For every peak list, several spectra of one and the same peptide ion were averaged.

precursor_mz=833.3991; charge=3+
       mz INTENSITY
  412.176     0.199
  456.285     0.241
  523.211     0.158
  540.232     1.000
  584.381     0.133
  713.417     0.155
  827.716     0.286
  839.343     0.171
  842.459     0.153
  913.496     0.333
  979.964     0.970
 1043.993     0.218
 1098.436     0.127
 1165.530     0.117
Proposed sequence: PADQQPSDMQVDSSVAEEKPAIR
Match confidence: 90%
Mods: none | Molecular formula: C103H168N30O40S | Monoisotopic mass: 2497.1755 Da | Cleavages seen: 10 of 22
Peaks accounted for: {"b4": 412.176, "y4": 456.285, "b5-NH3": 523.211, "b5": 540.232, "y5": 584.381, "y6": 713.417, "prec-NH3³⁺": 827.716, "b8": 839.343, "y7": 842.459, "y8": 913.496, "y18²⁺": 979.964, "y19²⁺": 1043.993, "b10": 1098.436, "y21²⁺": 1165.530}

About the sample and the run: The sample originates from Zea mays. Acquired with CID fragmentation.